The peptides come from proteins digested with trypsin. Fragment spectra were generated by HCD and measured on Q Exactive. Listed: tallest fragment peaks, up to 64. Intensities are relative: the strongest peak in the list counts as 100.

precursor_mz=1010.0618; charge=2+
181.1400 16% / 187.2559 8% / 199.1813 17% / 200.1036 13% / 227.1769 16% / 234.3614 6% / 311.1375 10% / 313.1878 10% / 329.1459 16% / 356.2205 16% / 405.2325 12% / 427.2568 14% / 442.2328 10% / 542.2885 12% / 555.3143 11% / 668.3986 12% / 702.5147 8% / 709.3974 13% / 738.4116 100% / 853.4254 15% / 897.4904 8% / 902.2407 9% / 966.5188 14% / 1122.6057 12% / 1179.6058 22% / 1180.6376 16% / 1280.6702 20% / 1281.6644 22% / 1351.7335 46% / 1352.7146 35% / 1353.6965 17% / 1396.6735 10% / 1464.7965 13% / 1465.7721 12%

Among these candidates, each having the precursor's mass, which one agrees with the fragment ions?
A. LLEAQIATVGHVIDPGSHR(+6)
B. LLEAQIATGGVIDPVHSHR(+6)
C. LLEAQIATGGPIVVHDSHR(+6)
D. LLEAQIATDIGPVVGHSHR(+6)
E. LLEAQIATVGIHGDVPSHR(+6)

B.

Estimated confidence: 0.99
Ion assignments:
y6 738.4116
y13 1351.7335
y12 13C 1281.6644
y12 1280.6702
a2 199.1813
y1 181.1400
b3 356.2205
b2 227.1769
int. EAQ 329.1459
y7 853.4254
y8 966.5188
b4 427.2568
y14 1464.7965
int. AQ 200.1036
y4 542.2885
y10 1122.6057
b6 668.3986
y3 405.2325
b5 555.3143
int. AQI 313.1878
int. LEAQ 442.2328
int. EAQ-H2O 311.1375
b9 897.4904